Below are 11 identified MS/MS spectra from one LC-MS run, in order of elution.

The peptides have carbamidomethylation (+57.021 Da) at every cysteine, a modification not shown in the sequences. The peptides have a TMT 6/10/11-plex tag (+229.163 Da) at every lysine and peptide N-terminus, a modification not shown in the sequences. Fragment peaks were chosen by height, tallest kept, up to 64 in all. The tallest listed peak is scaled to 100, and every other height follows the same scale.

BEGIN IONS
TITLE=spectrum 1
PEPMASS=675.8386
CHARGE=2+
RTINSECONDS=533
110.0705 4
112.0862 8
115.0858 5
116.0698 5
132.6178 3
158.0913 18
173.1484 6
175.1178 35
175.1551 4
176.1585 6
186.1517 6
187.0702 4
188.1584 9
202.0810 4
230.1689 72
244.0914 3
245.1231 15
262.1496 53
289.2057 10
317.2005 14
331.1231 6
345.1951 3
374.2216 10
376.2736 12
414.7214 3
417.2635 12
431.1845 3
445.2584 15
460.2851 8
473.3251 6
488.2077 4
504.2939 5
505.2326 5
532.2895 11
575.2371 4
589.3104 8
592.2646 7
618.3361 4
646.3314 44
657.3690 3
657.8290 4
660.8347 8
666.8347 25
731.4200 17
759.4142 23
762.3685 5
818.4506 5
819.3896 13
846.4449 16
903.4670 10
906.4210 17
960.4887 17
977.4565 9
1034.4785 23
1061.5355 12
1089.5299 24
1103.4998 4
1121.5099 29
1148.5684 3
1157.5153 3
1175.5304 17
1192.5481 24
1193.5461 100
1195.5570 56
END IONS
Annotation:
m/z 175.1178: y1
m/z 262.1496: y2
m/z 505.2326: y5
m/z 592.2646: y6
m/z 762.3685: y8
m/z 819.3896: y9
m/z 906.4210: y10
m/z 977.4565: y11
m/z 1034.4785: y12
m/z 317.2005: b1
m/z 374.2216: b2
m/z 445.2584: b3
m/z 532.2895: b4
m/z 589.3104: b5
m/z 646.3314: b6
m/z 759.4142: b7
m/z 846.4449: b8
m/z 903.4670: b9
m/z 960.4887: b10
m/z 1089.5299: b11
m/z 158.0913: y1-NH3
m/z 245.1231: y2-NH3
m/z 431.1845: y4-NH3
m/z 488.2077: y5-NH3
m/z 575.2371: y6-NH3
m/z 289.2057: a1
m/z 417.2635: a3
m/z 504.2939: a4
m/z 618.3361: a6
m/z 731.4200: a7
m/z 818.4506: a8
m/z 1061.5355: a11
m/z 666.8347: precursor-H2O(2+)
m/z 187.0702: GE internal
m/z 202.0810: SGG internal
m/z 244.0914: GGE internal
m/z 331.1231: SGGE internal
m/z 112.0862: imm(R-NH3)
m/z 230.1689: intact tag
Peptide call: SGASGGLSGGESR (prob. 99%)
Backbone bonds with an ion: 12 of 12

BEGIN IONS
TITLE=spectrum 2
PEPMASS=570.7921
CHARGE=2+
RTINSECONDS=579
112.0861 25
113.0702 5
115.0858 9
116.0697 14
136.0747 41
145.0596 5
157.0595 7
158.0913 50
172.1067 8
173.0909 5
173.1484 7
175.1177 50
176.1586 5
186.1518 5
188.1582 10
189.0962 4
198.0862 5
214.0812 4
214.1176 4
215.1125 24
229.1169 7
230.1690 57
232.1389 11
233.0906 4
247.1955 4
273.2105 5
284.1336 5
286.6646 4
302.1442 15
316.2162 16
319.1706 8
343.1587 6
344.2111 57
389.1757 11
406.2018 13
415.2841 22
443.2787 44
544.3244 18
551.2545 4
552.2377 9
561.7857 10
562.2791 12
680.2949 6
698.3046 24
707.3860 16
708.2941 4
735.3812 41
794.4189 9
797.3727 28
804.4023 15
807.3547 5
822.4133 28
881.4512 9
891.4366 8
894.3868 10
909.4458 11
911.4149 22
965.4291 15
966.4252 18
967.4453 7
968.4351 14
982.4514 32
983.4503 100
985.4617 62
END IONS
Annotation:
m/z 175.1177: y1
m/z 232.1389: y2
m/z 319.1706: y3
m/z 406.2018: y4
m/z 698.3046: y6
m/z 797.3727: y7
m/z 344.2111: b1
m/z 443.2787: b2
m/z 735.3812: b4
m/z 822.4133: b5
m/z 909.4458: b6
m/z 158.0913: y1-NH3
m/z 215.1125: y2-NH3
m/z 302.1442: y3-NH3
m/z 389.1757: y4-NH3
m/z 551.2545: y5-H2O
m/z 552.2377: y5-NH3
m/z 680.2949: y6-H2O
m/z 804.4023: b5-H2O
m/z 891.4366: b6-H2O
m/z 316.2162: a1
m/z 415.2841: a2
m/z 544.3244: a3
m/z 707.3860: a4
m/z 794.4189: a5
m/z 881.4512: a6
m/z 561.7857: precursor-H2O(2+)
m/z 562.2791: precursor-NH3(2+)
m/z 145.0596: SG internal
m/z 229.1169: VE internal
m/z 112.0861: imm(R-NH3)
m/z 136.0747: imm(Y)
m/z 230.1690: intact tag
Peptide call: NVEYSSGR (prob. 99%)
Backbone bonds with an ion: 6 of 7

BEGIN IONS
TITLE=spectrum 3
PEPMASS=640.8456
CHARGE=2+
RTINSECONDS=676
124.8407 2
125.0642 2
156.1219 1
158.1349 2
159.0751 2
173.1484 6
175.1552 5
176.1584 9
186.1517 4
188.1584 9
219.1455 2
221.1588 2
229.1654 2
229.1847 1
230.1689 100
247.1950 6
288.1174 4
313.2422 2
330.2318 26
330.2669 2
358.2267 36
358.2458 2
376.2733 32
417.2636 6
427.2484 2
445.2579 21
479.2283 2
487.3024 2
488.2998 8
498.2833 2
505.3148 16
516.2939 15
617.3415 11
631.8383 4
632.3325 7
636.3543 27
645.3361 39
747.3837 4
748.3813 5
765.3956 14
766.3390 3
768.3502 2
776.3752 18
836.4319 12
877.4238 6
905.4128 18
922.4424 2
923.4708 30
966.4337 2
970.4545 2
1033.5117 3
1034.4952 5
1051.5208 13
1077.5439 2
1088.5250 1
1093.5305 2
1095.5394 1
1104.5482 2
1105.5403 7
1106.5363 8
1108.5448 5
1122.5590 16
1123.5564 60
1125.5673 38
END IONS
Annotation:
m/z 376.2733: y1
m/z 505.3148: y2
m/z 636.3543: y3
m/z 765.3956: y4
m/z 836.4319: y5
m/z 923.4708: y6
m/z 358.2267: b1
m/z 445.2579: b2
m/z 516.2939: b3
m/z 645.3361: b4
m/z 776.3752: b5
m/z 905.4128: b6
m/z 487.3024: y2-H2O
m/z 747.3837: y4-H2O
m/z 427.2484: b2-H2O
m/z 498.2833: b3-H2O
m/z 330.2318: a1
m/z 417.2636: a2
m/z 488.2998: a3
m/z 617.3415: a4
m/z 748.3813: a5
m/z 877.4238: a6
m/z 631.8383: precursor-H2O(2+)
m/z 632.3325: precursor-NH3(2+)
m/z 159.0751: SA internal
m/z 288.1174: SAE internal
m/z 230.1689: intact tag
Peptide call: QSAEMEK (prob. 99%)
Backbone bonds with an ion: 6 of 6

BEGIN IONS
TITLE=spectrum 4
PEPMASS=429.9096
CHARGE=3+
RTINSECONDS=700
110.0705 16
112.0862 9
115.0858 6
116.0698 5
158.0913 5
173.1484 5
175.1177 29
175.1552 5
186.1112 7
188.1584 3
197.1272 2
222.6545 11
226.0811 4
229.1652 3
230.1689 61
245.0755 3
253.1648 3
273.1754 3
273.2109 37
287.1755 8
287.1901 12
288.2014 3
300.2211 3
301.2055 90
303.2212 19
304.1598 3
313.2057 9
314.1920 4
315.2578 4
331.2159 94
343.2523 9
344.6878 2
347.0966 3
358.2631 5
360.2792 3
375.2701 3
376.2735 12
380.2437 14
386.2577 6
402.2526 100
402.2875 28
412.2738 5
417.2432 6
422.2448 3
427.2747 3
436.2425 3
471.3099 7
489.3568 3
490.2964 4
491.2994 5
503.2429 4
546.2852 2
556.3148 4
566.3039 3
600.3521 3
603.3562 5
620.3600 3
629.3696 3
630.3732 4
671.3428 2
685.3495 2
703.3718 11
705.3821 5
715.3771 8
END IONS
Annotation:
m/z 175.1177: y1
m/z 331.2159: y2
m/z 222.6545: y3(2+)
m/z 287.1755: y4(2+)
m/z 344.6878: y5(2+)
m/z 343.2523: b1
m/z 471.3099: b2
m/z 600.3521: b3
m/z 715.3771: b4
m/z 158.0913: y1-NH3
m/z 313.2057: y2-H2O
m/z 314.1920: y2-NH3
m/z 427.2747: y3-NH3
m/z 556.3148: y4-NH3
m/z 671.3428: y5-NH3
m/z 315.2578: a1
m/z 112.0862: imm(R-NH3)
m/z 230.1689: intact tag
Peptide call: LQEDEIRR (prob. 99%)
Backbone bonds with an ion: 7 of 7

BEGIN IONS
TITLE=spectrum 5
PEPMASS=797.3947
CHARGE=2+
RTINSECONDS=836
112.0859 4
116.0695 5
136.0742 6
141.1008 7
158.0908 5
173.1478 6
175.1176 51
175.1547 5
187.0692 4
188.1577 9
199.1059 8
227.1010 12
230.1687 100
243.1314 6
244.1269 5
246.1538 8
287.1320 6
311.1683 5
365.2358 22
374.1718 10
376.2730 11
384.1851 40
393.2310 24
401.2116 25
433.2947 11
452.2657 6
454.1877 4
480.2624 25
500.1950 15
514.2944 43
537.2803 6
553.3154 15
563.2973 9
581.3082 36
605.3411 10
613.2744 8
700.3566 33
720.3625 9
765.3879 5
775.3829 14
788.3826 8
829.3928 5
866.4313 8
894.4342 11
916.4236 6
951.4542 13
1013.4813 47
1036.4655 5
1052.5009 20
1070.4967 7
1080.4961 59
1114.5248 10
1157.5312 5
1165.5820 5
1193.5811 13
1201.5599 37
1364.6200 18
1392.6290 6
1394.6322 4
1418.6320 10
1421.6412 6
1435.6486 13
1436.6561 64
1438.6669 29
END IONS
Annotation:
m/z 175.1176: y1
m/z 401.2116: y3
m/z 514.2944: y4
m/z 700.3566: y6
m/z 829.3928: y7
m/z 916.4236: y8
m/z 1013.4813: y9
m/z 1114.5248: y10
m/z 1201.5599: y11
m/z 393.2310: b1
m/z 480.2624: b2
m/z 581.3082: b3
m/z 765.3879: b5
m/z 894.4342: b6
m/z 951.4542: b7
m/z 1080.4961: b8
m/z 1193.5811: b9
m/z 158.0908: y1-NH3
m/z 287.1320: y2-NH3
m/z 384.1851: y3-NH3
m/z 563.2973: b3-H2O
m/z 365.2358: a1
m/z 452.2657: a2
m/z 553.3154: a3
m/z 1052.5009: a8
m/z 1165.5820: a9
m/z 788.3826: precursor-H2O(2+)
m/z 187.0692: EG internal
m/z 199.1059: TP internal
m/z 227.1010: PE internal
m/z 243.1314: EI internal
m/z 500.1950: PSEGE internal
m/z 613.2744: PSEGEI internal
m/z 112.0859: imm(R-NH3)
m/z 136.0742: imm(Y)
m/z 230.1687: intact tag
Peptide call: YSTPSEGEIPER (prob. 99%)
Backbone bonds with an ion: 10 of 11

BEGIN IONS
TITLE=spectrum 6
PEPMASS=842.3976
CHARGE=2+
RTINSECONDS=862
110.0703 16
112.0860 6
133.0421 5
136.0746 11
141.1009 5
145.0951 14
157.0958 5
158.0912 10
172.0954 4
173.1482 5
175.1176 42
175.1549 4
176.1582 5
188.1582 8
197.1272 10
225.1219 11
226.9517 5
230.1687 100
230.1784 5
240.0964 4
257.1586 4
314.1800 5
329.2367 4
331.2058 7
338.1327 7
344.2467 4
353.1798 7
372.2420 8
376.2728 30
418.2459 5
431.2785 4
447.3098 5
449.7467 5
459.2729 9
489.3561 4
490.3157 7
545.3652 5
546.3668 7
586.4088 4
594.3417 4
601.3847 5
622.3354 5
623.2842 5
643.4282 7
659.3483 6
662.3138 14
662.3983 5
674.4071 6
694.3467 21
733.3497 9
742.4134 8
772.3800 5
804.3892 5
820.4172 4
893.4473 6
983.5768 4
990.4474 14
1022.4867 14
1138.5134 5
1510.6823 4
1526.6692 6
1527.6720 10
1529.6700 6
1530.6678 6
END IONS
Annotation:
m/z 175.1176: y1
m/z 331.2058: y3
m/z 694.3467: y6
m/z 1022.4867: y10
m/z 418.2459: b2
m/z 662.3138: b4
m/z 733.3497: b5
m/z 804.3892: b6
m/z 990.4474: b8
m/z 158.0912: y1-NH3
m/z 257.1586: y2-NH3
m/z 314.1800: y3-NH3
m/z 112.0860: imm(R-NH3)
m/z 136.0746: imm(Y)
m/z 230.1687: intact tag
Peptide call: TSEDAAADYAEGVR (prob. 99%)
Backbone bonds with an ion: 7 of 13

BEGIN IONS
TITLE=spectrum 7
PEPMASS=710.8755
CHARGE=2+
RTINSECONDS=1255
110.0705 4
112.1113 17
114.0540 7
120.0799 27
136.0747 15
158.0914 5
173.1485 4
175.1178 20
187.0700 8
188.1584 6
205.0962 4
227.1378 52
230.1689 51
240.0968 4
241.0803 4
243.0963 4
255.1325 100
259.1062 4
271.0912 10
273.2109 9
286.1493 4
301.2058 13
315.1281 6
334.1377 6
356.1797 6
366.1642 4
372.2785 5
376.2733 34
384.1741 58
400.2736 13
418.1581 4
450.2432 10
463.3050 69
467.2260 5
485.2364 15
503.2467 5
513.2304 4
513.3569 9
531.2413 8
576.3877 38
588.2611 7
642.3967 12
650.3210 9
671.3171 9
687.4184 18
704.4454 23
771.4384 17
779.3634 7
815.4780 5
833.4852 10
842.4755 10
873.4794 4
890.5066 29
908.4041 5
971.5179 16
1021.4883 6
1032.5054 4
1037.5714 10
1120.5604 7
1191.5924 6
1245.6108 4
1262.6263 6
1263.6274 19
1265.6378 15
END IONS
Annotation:
m/z 175.1178: y1
m/z 450.2432: y3
m/z 650.3210: y5
m/z 779.3634: y6
m/z 908.4041: y7
m/z 1021.4883: y8
m/z 1120.5604: y9
m/z 301.2058: b1
m/z 400.2736: b2
m/z 513.3569: b3
m/z 642.3967: b4
m/z 771.4384: b5
m/z 842.4755: b6
m/z 971.5179: b7
m/z 158.0914: y1-NH3
m/z 286.1493: y2-NH3
m/z 273.2109: a1
m/z 372.2785: a2
m/z 120.0799: imm(F)
m/z 230.1689: intact tag
Peptide call: AVLEEAEFQR (prob. 90%)
Backbone bonds with an ion: 8 of 9

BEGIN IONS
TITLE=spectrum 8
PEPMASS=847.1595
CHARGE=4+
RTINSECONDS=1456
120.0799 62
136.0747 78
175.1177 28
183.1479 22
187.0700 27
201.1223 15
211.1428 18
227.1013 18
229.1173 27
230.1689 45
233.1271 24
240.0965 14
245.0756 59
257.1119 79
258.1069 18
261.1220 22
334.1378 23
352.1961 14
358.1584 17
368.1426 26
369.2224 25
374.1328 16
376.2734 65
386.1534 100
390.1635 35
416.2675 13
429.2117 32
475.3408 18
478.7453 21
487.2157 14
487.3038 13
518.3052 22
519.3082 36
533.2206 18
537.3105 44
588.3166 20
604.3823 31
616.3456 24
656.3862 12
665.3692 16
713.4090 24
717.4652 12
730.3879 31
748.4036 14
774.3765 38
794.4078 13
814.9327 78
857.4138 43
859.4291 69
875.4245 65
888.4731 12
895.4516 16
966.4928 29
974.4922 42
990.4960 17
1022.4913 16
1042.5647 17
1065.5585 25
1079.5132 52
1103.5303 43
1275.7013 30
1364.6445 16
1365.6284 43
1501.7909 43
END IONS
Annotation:
m/z 175.1177: y1
m/z 369.2224: y3
m/z 537.3105: y5
m/z 665.3692: y6
m/z 794.4078: y7
m/z 895.4516: y8
m/z 966.4928: y9
m/z 1065.5585: y10
m/z 1275.7013: y12
m/z 1501.7909: y14
m/z 416.2675: b2
m/z 487.3038: b3
m/z 616.3456: b4
m/z 730.3879: b5
m/z 859.4291: b6
m/z 1022.4913: b7
m/z 1079.5132: b8
m/z 1364.6445: b11
m/z 352.1961: y3-NH3
m/z 390.1635: EPY internal
m/z 136.0747: imm(Y)
m/z 230.1689: intact tag
Peptide call: VSAENEYGVGEPYEMPEPIVATEQPAPPR (prob. 99%)
Backbone bonds with an ion: 18 of 28

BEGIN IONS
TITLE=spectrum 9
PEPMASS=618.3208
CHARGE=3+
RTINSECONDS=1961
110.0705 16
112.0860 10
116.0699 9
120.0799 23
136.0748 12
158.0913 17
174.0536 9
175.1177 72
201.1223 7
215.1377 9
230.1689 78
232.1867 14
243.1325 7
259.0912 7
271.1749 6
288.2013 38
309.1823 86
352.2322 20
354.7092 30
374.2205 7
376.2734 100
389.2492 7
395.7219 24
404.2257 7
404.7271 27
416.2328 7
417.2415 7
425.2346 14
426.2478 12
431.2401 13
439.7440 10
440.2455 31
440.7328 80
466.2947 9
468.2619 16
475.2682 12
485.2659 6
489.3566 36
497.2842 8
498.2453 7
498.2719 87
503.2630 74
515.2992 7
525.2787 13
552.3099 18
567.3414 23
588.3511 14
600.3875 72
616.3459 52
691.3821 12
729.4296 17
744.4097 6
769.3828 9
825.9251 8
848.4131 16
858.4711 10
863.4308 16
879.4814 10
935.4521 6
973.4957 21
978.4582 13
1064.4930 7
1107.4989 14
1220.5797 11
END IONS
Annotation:
m/z 175.1177: y1
m/z 288.2013: y2
m/z 417.2415: y3
m/z 616.3459: y5
m/z 729.4296: y6
m/z 858.4711: y7
m/z 158.0913: y1-NH3
m/z 271.1749: y2-NH3
m/z 978.4582: b8-NH3
m/z 1107.4989: b9-NH3
m/z 1220.5797: b10-NH3
m/z 112.0860: imm(R-NH3)
m/z 230.1689: intact tag
Peptide call: GQPEPDAAELAQELR (prob. 90%)
Backbone bonds with an ion: 6 of 14

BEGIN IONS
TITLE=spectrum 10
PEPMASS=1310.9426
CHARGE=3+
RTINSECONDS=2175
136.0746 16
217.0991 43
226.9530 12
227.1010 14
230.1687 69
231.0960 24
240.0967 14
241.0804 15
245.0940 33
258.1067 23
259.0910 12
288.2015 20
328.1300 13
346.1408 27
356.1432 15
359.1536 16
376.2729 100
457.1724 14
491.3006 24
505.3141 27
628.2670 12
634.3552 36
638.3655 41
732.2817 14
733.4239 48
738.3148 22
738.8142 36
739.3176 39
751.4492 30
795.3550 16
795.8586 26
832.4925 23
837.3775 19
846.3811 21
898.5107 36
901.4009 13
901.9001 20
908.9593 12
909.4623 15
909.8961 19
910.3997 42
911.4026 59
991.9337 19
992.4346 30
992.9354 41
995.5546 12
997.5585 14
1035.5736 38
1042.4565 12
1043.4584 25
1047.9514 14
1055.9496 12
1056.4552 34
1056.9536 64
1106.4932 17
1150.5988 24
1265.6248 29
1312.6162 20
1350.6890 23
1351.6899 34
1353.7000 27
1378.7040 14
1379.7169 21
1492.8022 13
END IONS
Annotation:
m/z 376.2729: y1
m/z 505.3141: y2
m/z 634.3552: y3
m/z 733.4239: y4
m/z 832.4925: y5
m/z 995.5546: y6
m/z 1350.6890: y9
m/z 738.3148: b10(2+)
m/z 909.8961: b13(2+)
m/z 1055.9496: b15(2+)
m/z 356.1432: EEP internal
m/z 136.0746: imm(Y)
m/z 230.1687: intact tag
m/z 738.8142: b10(2+) iso1
m/z 739.3176: b10(2+) iso2
m/z 1351.6899: y9 iso1
Peptide call: EEERDEEEAEITEYEVLEEPEEYVVEEK (prob. 90%)
Backbone bonds with an ion: 10 of 27

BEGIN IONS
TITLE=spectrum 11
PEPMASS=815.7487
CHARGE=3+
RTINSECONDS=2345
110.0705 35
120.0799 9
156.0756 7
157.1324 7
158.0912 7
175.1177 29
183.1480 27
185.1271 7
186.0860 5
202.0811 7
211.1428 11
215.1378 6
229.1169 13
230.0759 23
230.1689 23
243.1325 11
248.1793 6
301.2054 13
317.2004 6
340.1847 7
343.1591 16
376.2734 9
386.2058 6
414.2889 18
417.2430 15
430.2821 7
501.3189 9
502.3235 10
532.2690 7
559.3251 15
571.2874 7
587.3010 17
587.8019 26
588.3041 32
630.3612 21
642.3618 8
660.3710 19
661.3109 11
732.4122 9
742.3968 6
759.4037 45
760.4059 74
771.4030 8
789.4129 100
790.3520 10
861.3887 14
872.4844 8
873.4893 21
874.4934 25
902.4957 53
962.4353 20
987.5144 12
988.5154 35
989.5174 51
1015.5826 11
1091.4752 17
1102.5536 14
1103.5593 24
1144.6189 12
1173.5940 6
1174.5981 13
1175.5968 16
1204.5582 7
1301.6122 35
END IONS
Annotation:
m/z 175.1177: y1
m/z 417.2430: y3
m/z 532.2690: y4
m/z 661.3109: y5
m/z 790.3520: y6
m/z 861.3887: y7
m/z 962.4353: y8
m/z 1091.4752: y9
m/z 1204.5582: y10
m/z 1301.6122: y11
m/z 317.2004: b1
m/z 430.2821: b2
m/z 559.3251: b3
m/z 660.3710: b4
m/z 789.4129: b5
m/z 902.4957: b6
m/z 1015.5826: b7
m/z 1144.6189: b8
m/z 158.0912: y1-NH3
m/z 642.3618: b4-H2O
m/z 771.4030: b5-H2O
m/z 340.1847: IEP internal
m/z 230.1689: intact tag
Peptide call: SLETEIIEPLETAEEDLER (prob. 99%)
Backbone bonds with an ion: 17 of 18

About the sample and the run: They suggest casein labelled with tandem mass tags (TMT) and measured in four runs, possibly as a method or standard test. Proteolysis was carried out with trypsin. Precursor fragmentation: HCD.